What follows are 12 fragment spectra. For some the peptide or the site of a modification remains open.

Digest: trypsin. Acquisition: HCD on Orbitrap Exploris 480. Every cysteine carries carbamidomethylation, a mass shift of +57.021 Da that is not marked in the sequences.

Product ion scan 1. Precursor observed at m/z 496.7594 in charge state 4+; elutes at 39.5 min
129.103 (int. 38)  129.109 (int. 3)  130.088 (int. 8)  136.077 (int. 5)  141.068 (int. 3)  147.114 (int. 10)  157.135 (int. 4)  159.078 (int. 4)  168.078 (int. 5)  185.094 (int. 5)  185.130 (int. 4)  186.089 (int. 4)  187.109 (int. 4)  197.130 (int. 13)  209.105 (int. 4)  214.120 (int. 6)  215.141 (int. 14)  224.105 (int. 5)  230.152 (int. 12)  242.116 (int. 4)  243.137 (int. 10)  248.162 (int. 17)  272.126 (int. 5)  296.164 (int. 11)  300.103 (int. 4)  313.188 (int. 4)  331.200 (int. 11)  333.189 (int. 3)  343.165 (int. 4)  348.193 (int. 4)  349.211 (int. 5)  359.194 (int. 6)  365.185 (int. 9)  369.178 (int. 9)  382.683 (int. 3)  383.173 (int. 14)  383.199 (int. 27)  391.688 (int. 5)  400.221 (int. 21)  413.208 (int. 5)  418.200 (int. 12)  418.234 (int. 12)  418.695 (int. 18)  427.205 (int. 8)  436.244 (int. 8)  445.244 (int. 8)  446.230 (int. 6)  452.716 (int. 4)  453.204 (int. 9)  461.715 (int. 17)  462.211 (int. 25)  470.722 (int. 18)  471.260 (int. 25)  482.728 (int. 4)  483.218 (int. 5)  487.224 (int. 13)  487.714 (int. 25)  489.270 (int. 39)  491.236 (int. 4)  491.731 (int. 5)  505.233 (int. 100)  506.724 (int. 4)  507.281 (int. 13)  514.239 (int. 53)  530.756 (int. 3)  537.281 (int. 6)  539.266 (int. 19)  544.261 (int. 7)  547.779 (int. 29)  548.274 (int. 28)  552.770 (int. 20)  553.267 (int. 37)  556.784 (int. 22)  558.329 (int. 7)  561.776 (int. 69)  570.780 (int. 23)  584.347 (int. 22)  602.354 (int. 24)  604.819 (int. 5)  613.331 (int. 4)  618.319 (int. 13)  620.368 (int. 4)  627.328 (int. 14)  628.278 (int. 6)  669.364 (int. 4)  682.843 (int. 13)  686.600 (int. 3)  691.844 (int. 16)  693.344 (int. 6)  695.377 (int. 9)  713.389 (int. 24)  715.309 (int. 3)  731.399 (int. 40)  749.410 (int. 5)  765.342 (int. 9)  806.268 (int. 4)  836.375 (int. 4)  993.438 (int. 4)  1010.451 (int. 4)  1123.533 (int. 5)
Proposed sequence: none found

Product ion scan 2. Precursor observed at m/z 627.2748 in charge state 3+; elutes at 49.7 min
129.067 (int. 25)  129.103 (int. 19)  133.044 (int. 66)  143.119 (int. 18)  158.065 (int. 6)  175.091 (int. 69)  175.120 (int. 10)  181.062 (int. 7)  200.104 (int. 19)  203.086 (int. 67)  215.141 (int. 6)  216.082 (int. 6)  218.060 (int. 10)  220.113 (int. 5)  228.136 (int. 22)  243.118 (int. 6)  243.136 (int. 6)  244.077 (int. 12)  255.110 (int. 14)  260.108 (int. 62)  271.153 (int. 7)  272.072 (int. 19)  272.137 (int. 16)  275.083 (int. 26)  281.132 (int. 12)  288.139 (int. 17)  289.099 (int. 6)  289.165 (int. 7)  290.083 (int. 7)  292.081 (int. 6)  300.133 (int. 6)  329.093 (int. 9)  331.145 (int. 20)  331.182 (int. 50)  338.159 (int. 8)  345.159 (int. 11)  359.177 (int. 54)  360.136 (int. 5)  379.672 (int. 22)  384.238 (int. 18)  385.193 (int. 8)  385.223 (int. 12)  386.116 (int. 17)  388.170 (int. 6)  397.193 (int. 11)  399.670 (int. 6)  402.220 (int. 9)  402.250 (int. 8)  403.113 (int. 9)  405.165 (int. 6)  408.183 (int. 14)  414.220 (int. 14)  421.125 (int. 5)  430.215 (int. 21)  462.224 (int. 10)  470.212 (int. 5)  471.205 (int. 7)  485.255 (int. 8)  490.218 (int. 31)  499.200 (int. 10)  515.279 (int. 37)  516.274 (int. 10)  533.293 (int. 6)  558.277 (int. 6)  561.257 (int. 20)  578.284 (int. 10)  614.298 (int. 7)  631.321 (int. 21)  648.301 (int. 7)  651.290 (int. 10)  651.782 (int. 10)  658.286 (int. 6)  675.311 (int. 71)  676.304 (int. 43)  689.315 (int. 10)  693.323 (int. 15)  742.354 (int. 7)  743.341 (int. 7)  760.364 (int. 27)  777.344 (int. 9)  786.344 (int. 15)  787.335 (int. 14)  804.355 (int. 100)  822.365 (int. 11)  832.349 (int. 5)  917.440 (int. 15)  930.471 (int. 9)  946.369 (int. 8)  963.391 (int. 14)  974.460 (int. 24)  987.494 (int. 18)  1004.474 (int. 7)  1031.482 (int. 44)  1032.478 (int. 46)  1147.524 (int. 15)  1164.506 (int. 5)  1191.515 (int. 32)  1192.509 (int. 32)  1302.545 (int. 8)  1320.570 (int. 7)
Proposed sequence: unknown

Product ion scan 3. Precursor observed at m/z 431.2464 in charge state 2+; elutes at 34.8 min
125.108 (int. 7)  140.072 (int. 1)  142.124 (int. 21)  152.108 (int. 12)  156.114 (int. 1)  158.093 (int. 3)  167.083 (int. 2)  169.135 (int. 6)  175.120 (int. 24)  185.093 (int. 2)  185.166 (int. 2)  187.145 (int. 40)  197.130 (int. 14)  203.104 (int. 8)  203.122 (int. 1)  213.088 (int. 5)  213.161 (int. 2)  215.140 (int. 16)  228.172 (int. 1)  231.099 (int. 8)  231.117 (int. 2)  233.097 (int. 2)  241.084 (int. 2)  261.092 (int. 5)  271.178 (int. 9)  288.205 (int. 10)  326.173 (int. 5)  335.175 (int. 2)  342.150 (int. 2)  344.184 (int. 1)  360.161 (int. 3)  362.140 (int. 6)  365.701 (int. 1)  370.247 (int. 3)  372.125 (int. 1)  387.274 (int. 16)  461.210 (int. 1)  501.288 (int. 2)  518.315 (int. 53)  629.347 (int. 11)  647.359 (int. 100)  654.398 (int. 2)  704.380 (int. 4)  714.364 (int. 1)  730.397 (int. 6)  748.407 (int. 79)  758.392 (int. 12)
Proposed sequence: LTEMVLR
Match probability: 0.99
Modifications: none; Calculated monoisotopic mass: 860.4790 Da; Bond coverage: 6 of 6; Order not shown by the fragments: none
Annotation: [(647.36, "y5"), (748.41, "y6"), (518.32, "y4"), (187.15, "a2"), (175.12, "y1"), (387.27, "y3"), (215.14, "b2"), (197.13, "b2-H2O"), (629.35, "y5-H2O"), (288.21, "y2"), (271.18, "y2-NH3"), (231.10, "internal TE"), (203.10, "internal TE-CO"), (730.40, "y6-H2O"), (362.14, "internal TEM"), (261.09, "internal EM"), (326.17, "b3-H2O"), (213.09, "internal TE-H2O"), (360.16, "internal EMV"), (370.25, "y3-NH3"), (158.09, "y1-NH3"), (342.15, "internal EMV-H2O"), (213.16, "internal VL"), (501.29, "y4-NH3"), (233.10, "internal EM-CO"), (185.17, "internal VL-CO"), (231.12, "internal MV"), (344.18, "b3"), (461.21, "internal TEMV"), (203.12, "internal MV-CO"), (365.70, "y6-H2O^2")]

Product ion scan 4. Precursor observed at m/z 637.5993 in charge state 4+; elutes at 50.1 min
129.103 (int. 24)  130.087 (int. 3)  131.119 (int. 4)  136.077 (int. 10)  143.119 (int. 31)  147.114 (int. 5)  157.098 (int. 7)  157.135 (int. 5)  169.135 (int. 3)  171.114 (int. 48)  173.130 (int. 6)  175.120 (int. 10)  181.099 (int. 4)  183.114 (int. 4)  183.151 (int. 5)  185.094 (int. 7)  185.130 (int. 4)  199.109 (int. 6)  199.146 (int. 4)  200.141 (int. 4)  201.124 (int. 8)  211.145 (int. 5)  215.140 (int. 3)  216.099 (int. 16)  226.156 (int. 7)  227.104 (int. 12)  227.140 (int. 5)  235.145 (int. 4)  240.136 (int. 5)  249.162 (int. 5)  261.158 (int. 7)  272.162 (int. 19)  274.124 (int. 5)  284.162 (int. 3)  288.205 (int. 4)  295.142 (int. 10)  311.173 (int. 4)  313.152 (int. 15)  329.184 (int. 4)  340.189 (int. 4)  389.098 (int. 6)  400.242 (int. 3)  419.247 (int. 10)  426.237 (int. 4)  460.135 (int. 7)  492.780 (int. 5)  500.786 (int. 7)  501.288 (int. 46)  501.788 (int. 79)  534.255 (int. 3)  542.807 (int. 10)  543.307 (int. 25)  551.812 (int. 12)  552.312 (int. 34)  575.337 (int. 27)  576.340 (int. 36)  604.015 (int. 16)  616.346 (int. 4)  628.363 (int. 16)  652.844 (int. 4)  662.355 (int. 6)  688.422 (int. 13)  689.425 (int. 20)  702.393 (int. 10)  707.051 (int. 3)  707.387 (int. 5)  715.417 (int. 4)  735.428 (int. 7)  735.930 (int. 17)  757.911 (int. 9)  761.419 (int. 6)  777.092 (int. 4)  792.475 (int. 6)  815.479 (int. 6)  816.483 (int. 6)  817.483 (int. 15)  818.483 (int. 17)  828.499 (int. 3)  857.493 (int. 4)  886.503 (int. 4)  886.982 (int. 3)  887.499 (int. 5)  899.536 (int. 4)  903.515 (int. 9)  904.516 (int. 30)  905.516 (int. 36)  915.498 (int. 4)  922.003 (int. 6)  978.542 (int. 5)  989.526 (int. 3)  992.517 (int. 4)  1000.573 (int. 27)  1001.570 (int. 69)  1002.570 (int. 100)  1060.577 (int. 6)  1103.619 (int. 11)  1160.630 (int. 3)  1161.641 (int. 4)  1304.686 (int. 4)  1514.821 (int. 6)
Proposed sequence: LSQVYIAEKPLSIDDIVKEGSNK isolated at M+1
Match probability: 0.90
Modifications: none; Calculated monoisotopic mass: 2545.3639 Da; Bond coverage: 13 of 22; Order not shown by the fragments: L1-S2, A7-K9, P10-L11, S12-D14, D15-I16, E19-S21
Annotation: [(129.10, "y1-H2O"), (136.08, "Y immonium"), (757.91, "y14^2"), (201.12, "b2"), (261.16, "y2"), (922.00, "y17^2"), (173.13, "a2"), (662.36, "y6"), (1514.82, "y14"), (761.42, "y7"), (147.11, "y1"), (707.39, "y19^3 iso1"), (978.54, "y18^2"), (329.18, "b3"), (652.84, "y12^2"), (183.11, "b2-H2O"), (1304.69, "y12"), (311.17, "b3-H2O"), (534.26, "y5"), (707.05, "y19^3"), (989.53, "y9"), (130.09, "y1-NH3")]

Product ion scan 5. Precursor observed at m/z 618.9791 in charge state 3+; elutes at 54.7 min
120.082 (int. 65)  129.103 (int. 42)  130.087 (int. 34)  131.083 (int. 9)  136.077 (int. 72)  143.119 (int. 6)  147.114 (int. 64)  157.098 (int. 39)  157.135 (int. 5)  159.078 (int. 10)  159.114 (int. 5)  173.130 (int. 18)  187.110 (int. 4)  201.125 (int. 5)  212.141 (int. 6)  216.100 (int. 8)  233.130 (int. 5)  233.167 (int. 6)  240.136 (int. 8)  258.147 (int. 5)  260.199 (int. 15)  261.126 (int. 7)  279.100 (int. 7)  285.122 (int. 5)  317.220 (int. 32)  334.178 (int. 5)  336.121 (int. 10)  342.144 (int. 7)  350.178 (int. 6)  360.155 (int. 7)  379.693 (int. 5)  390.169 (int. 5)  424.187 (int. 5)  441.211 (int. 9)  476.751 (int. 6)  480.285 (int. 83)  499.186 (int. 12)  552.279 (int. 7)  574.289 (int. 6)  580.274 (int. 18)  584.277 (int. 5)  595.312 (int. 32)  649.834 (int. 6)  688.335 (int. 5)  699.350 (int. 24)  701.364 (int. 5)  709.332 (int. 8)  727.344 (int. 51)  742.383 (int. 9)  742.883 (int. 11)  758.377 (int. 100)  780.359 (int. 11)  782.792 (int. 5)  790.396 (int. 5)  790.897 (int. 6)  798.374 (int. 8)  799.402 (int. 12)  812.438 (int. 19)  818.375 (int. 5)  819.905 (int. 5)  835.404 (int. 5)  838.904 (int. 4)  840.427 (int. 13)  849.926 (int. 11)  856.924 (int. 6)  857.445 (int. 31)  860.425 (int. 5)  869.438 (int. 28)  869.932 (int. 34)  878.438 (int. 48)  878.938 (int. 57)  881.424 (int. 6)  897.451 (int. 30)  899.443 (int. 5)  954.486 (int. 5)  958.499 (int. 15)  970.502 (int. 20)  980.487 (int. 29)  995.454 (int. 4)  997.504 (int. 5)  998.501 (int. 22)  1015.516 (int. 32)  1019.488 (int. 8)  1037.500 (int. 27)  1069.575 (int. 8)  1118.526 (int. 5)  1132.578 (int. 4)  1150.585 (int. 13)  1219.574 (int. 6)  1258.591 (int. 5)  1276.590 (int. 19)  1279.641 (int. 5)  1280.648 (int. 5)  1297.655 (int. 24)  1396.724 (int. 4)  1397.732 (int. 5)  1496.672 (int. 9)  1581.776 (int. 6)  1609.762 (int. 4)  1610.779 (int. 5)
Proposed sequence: not identified

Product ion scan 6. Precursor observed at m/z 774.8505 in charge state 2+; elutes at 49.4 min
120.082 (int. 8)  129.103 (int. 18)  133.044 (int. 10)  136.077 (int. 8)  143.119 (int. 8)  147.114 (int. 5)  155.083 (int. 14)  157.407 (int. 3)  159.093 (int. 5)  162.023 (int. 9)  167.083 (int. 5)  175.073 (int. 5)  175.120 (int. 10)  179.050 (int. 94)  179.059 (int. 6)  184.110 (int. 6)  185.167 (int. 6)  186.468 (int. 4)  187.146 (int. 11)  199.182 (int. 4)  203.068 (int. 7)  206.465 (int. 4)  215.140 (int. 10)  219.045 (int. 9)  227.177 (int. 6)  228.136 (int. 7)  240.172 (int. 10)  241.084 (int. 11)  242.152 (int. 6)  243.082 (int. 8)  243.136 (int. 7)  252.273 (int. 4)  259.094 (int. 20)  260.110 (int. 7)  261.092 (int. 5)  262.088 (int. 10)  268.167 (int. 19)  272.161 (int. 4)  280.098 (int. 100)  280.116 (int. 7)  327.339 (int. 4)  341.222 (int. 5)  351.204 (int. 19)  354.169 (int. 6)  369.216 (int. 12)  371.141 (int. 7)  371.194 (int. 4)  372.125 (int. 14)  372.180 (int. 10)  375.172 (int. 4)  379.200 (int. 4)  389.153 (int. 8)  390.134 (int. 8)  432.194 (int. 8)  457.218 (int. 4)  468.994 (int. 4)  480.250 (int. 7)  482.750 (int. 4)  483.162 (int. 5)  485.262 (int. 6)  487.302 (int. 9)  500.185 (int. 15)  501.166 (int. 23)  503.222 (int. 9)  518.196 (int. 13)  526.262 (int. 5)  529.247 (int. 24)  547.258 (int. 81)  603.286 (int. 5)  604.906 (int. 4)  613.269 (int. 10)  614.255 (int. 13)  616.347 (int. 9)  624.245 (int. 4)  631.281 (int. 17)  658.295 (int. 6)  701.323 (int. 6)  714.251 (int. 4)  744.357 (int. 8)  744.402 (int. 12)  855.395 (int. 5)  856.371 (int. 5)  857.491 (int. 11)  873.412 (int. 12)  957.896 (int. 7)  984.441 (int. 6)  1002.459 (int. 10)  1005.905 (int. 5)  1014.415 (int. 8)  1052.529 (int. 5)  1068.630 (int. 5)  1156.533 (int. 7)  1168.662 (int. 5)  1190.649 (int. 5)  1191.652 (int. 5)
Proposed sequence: QMEELIEEPGLTC
Match probability: 0.99
Modifications: only the fixed ones; Calculated monoisotopic mass: 1547.6847 Da; Bond coverage: 10 of 12; Order not shown by the fragments: Q1-M2, P9-G10
Annotation: [(280.10, "y2"), (179.05, "y1"), (547.26, "y5"), (529.25, "y5-H2O"), (501.17, "b4-NH3"), (259.09, "internal EE"), (268.17, "internal PGL"), (631.28, "b5"), (500.19, "b4-H2O"), (155.08, "internal PG"), (372.13, "b3-NH3"), (614.26, "b5-NH3"), (518.20, "b4"), (873.41, "b7"), (369.22, "internal PGLT"), (187.15, "internal LT-CO"), (241.08, "internal EE-H2O"), (372.18, "internal EEL"), (1002.46, "b8"), (613.27, "b5-H2O"), (215.14, "internal LT"), (133.04, "C(cam) immonium"), (262.09, "y2-H2O"), (503.22, "internal MEEL"), (744.36, "b6"), (432.19, "y4-H2O"), (389.15, "b3"), (243.08, "b2-NH3"), (390.13, "internal MEE"), (1156.53, "b10"), (260.11, "b2"), (243.14, "internal EL"), (371.14, "b3-H2O"), (658.30, "y6-H2O"), (227.18, "internal LI"), (485.26, "internal EELI"), (984.44, "b8-H2O"), (354.17, "internal EEL-H2O"), (855.40, "b7-H2O"), (603.29, "a5"), (856.37, "b7-NH3"), (261.09, "internal ME"), (375.17, "y3-H2O"), (199.18, "internal LI-CO"), (272.16, "internal GLT")]

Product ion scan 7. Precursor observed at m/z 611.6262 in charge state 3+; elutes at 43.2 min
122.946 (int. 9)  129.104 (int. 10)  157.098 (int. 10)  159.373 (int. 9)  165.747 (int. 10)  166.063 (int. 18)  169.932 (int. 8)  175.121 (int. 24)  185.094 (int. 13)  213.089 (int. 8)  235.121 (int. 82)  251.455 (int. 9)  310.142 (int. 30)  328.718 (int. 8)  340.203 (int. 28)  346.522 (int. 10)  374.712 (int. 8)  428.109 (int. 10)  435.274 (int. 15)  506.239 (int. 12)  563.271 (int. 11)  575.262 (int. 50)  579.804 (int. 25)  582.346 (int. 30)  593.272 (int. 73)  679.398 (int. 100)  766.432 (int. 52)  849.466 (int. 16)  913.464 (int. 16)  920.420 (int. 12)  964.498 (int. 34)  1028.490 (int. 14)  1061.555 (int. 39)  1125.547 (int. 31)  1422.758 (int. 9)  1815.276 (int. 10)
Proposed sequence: PHTTSSPPDM(ox)SPFFLR
Match probability: 0.99
Modifications: oxidation on M10; Calculated monoisotopic mass: 1831.8563 Da; Bond coverage: 9 of 15; Order not shown by the fragments: P1-H2, T3-P7, F14-L15
Annotation: [(679.40, "y5"), (235.12, "b2"), (593.27, "b6-H2O"), (766.43, "y6"), (1061.56, "y9-CH4SO"), (964.50, "y8-CH4SO"), (1125.55, "y9"), (310.14, "internal PPD"), (582.35, "y4"), (340.20, "y5^2"), (175.12, "y1"), (849.47, "y7-CH4SO"), (913.46, "y7"), (435.27, "y3"), (1028.49, "y8"), (185.09, "internal SP"), (506.24, "b5-H2O"), (920.42, "b9"), (563.27, "y9^2"), (157.10, "internal SP-CO"), (213.09, "internal PD"), (374.71, "y6-H2O^2")]

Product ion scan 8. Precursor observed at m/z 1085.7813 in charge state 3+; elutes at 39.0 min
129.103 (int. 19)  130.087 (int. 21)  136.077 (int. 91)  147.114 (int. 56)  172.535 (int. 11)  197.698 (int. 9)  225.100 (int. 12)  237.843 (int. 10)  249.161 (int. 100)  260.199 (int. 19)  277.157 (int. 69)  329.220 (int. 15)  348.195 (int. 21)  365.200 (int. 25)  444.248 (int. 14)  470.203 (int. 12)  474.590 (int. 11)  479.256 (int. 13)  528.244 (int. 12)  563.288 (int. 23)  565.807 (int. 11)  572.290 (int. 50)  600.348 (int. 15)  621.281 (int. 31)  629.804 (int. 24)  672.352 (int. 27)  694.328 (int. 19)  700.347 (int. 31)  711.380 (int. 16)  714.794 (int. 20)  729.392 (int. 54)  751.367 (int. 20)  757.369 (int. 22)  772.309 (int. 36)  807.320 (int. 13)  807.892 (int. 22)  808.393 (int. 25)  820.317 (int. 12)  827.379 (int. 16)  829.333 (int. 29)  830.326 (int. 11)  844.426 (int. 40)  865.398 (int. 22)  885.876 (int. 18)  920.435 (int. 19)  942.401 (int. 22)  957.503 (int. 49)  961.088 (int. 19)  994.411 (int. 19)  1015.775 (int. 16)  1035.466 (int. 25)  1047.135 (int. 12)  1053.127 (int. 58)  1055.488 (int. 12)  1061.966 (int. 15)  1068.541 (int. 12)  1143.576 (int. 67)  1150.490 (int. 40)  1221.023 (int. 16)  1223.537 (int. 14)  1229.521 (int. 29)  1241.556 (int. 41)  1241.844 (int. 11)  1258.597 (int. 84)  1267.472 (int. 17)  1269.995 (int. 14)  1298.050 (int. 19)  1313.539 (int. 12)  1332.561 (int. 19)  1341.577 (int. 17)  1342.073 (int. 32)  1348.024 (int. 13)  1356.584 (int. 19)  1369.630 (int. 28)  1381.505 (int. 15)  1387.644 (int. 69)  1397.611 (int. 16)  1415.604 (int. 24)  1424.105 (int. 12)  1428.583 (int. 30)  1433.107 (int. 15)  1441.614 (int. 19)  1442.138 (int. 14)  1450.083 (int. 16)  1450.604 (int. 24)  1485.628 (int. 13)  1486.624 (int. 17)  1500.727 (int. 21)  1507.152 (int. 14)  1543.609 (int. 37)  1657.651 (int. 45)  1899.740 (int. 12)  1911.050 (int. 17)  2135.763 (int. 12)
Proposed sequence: LYAQSHGYDDYDDNLEDGEIDERDS(ph)LK
Match probability: 0.98
Modifications: phosphorylation on S25; Calculated monoisotopic mass: 3254.3201 Da; Bond coverage: 19 of 26; Order not shown by the fragments: L1-Y2, Q4-S5, Y11-D12, G18-E19, E22-S25
Annotation: [(249.16, "a2"), (136.08, "Y immonium"), (1258.60, "y11-H3PO4"), (277.16, "b2"), (1387.64, "y12-H3PO4"), (1143.58, "y10-H3PO4"), (1053.13, "parent-H3PO4^3"), (147.11, "y1"), (729.39, "y6-H3PO4"), (572.29, "y10-H3PO4^2"), (957.50, "y8-H3PO4"), (1657.65, "b14"), (1241.56, "y10"), (1150.49, "b10"), (844.43, "y7-H3PO4"), (1543.61, "b13"), (772.31, "b13^2"), (1342.07, "y23-H3PO4^2 iso1"), (700.35, "b6"), (621.28, "y10^2"), (1428.58, "b12"), (1229.52, "y21-H3PO4^2"), (829.33, "b14^2"), (672.35, "a6"), (365.20, "y6-H3PO4^2"), (1035.47, "b9"), (808.39, "y14-H3PO4^2 iso1"), (629.80, "y11-H3PO4^2"), (563.29, "b5"), (865.40, "y15-H3PO4^2"), (757.37, "b7"), (807.89, "y14-H3PO4^2"), (942.40, "y7"), (130.09, "y1-NH3"), (348.20, "b3"), (1500.73, "y13-H3PO4"), (714.79, "b12^2"), (1298.05, "y22-H3PO4^2"), (694.33, "y12-H3PO4^2"), (129.10, "y1-H2O"), (260.20, "y2"), (920.44, "b8"), (1356.58, "y11"), (885.88, "b15^2"), (1486.62, "y12 iso1"), (1341.58, "y23-H3PO4^2"), (827.38, "y6"), (329.22, "y3-H3PO4"), (600.35, "y5-H3PO4"), (1061.97, "y18-H3PO4^2"), (1223.54, "y10-H2O"), (444.25, "y4-H3PO4"), (1270.00, "y21-NH3^2"), (1485.63, "y12"), (479.26, "y8-H3PO4^2"), (1055.49, "y8"), (528.24, "y8^2"), (225.10, "internal SH"), (820.32, "b14-H2O^2")]

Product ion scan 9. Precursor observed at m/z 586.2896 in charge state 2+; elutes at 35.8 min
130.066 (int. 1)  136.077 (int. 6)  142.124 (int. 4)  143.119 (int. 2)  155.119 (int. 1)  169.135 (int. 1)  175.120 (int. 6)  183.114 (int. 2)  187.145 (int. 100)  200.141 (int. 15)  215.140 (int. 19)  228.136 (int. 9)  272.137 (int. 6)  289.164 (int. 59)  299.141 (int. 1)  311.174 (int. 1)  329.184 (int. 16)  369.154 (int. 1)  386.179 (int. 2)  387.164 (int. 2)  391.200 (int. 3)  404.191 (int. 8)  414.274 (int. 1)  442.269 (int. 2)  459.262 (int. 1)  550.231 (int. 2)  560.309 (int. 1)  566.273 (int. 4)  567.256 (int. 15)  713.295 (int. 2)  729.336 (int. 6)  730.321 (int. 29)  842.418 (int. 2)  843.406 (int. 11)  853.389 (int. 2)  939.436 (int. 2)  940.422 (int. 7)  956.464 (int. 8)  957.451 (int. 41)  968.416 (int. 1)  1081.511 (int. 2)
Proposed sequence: TINLYYN(deam)NR
Match probability: 0.99
Modifications: deamidation on N7; Calculated monoisotopic mass: 1170.5669 Da; Bond coverage: 7 of 8; Order not shown by the fragments: T1-I2
Annotation: [(187.15, "a2"), (289.16, "y2"), (957.45, "y7"), (730.32, "y5"), (215.14, "b2"), (329.18, "b3"), (200.14, "internal IN-CO"), (567.26, "y4"), (843.41, "y6"), (228.14, "internal IN"), (404.19, "y3"), (940.42, "y7-NH3"), (175.12, "y1"), (136.08, "Y immonium"), (272.14, "y2-NH3"), (391.20, "internal NLY"), (386.18, "y3-H2O"), (550.23, "y4-NH3"), (442.27, "b4"), (713.30, "y5-NH3"), (387.16, "y3-NH3"), (414.27, "a4"), (311.17, "b3-H2O")]

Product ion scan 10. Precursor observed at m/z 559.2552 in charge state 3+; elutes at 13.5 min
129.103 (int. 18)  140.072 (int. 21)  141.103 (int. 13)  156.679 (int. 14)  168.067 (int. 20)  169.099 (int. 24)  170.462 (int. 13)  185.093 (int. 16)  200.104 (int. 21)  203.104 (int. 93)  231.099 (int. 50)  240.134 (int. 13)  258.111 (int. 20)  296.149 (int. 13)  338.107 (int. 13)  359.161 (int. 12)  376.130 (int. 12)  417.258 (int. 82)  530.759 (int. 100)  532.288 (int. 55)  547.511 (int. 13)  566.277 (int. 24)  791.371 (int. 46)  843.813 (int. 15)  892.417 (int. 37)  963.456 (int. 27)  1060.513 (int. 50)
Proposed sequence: TEQADAPATSGDN(deam)NRK
Match probability: 0.95
Not ruled out: TEQADAPATSGDNN(deam)RK (0.05)
These differ only in where the modification sits.
Modifications: deamidation on N13; Calculated monoisotopic mass: 1674.7445 Da; Bond coverage: 9 of 15; Order not shown by the fragments: T1-E2, A4-D5, S10-D12, N14-K16
Annotation (best match): [(530.76, "y10^2"), (203.10, "a2"), (417.26, "y3"), (532.29, "y4"), (1060.51, "y10"), (231.10, "b2"), (791.37, "y7"), (892.42, "y8"), (963.46, "y9"), (169.10, "internal AP"), (566.28, "y11^2"), (200.10, "internal QA"), (258.11, "internal EQ"), (129.10, "y1-H2O"), (240.13, "internal APA"), (141.10, "internal AP-CO"), (359.16, "b3")]

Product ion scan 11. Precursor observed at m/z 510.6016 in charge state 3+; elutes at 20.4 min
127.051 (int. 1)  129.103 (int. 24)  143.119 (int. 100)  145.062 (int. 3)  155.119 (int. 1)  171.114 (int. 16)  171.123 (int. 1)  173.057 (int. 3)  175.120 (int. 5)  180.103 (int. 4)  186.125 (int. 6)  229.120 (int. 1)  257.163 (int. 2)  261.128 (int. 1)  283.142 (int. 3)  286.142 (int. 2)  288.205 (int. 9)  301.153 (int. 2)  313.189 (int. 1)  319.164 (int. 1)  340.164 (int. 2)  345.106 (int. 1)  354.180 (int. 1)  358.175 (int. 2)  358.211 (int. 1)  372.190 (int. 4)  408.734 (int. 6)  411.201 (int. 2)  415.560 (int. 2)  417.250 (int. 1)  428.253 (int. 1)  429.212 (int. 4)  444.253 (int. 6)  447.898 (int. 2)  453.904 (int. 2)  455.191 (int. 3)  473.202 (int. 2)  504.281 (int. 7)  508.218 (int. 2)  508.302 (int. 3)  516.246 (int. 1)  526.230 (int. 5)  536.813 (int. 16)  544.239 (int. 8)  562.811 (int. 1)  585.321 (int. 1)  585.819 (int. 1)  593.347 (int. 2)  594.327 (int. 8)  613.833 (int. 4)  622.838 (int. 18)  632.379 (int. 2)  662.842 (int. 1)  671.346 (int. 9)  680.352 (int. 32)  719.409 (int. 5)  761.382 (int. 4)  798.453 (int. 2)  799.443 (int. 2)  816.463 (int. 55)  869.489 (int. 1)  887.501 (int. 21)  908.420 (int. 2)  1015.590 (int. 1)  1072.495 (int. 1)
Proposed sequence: GIDGN(deam)GKAPSKSELR
Match probability: 0.99
Modifications: deamidation on N5; Calculated monoisotopic mass: 1528.7845 Da; Bond coverage: 13 of 14; Order not shown by the fragments: G1-I2
Annotation: [(143.12, "a2"), (816.46, "y7"), (680.35, "y13^2"), (887.50, "y8"), (622.84, "y12^2"), (536.81, "y10^2"), (171.11, "b2"), (288.21, "y2"), (671.35, "y13-H2O^2"), (594.33, "y11^2"), (504.28, "y4"), (408.73, "y7^2"), (186.13, "internal GK"), (444.25, "y8^2"), (719.41, "y6"), (175.12, "y1"), (372.19, "internal N(deam)GKA"), (613.83, "y12-H2O^2"), (508.30, "y9^2"), (173.06, "internal DG"), (145.06, "internal DG-CO"), (799.44, "y7-NH3"), (632.38, "y5"), (257.16, "internal GKA"), (798.45, "y7-H2O"), (286.14, "b3"), (301.15, "internal N(deam)GK"), (415.56, "y12^3"), (358.18, "internal GN(deam)GK"), (453.90, "y13^3"), (585.82, "y11-NH3^2"), (229.12, "internal ID"), (345.11, "internal DGN(deam)G"), (585.32, "y11-H2O^2"), (869.49, "y8-H2O"), (313.19, "internal PSK"), (1015.59, "y9"), (417.25, "y3")]

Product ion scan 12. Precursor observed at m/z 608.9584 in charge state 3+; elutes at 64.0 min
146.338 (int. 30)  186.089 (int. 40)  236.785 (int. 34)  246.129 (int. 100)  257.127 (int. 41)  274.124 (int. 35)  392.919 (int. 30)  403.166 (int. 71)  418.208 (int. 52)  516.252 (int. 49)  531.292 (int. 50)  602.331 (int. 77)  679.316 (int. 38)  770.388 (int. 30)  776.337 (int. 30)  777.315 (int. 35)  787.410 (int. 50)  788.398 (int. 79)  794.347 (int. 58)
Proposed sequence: CLEIYDMIGQAIS(-h2o)SSR
Match probability: 0.30
Not ruled out: CLEIYDMIGQAISS(-h2o)SR (0.30); CLEIYDMIGQAISSS(-h2o)R (0.30)
These differ only in where the modification sits.
Annotation (best match): [(246.13, "a2"), (602.33, "y6"), (403.17, "b3"), (794.35, "b6"), (418.21, "y4"), (787.41, "y8"), (531.29, "y5"), (516.25, "b4"), (257.13, "internal GQA"), (186.09, "internal GQ"), (679.32, "b5"), (274.12, "b2"), (776.34, "b6-H2O"), (770.39, "y8-NH3")]